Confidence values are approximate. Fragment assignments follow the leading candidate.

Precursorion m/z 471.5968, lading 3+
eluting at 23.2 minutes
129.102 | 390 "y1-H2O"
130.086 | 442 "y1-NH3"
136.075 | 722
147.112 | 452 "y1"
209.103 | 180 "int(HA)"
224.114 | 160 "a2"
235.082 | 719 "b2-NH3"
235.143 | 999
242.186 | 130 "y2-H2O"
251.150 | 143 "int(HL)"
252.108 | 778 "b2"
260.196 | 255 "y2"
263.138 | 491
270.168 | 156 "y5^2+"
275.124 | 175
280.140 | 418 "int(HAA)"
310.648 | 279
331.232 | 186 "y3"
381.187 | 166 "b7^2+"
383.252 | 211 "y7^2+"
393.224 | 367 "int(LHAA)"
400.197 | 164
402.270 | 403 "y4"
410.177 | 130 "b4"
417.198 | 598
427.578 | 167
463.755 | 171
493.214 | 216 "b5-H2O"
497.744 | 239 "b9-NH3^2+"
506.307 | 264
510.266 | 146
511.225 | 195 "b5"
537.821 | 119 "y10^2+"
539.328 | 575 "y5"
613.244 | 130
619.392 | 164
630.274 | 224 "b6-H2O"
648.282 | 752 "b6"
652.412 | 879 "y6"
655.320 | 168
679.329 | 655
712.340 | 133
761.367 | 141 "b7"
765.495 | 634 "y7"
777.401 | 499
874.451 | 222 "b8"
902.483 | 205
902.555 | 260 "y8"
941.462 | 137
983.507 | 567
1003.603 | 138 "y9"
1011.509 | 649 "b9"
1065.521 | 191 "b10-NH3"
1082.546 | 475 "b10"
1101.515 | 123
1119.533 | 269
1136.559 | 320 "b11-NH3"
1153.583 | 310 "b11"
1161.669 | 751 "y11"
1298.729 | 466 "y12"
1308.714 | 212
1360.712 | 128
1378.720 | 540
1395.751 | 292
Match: NHSATHLLHAALK
Confidence: 99%
Modified residues: none
Chemical formula: C62H101N21O17
Monoisotopic mass: 1411.7684 Da
Share of listed intensity explained: 62%
Neutral mass: 1411.769 Da

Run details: The sample originates from Staphylococcus aureus. Conditions of this sample: extract: insoluble protein fraction, trypsin digest. Digest: trypsin. Instrument used: Q Exactive.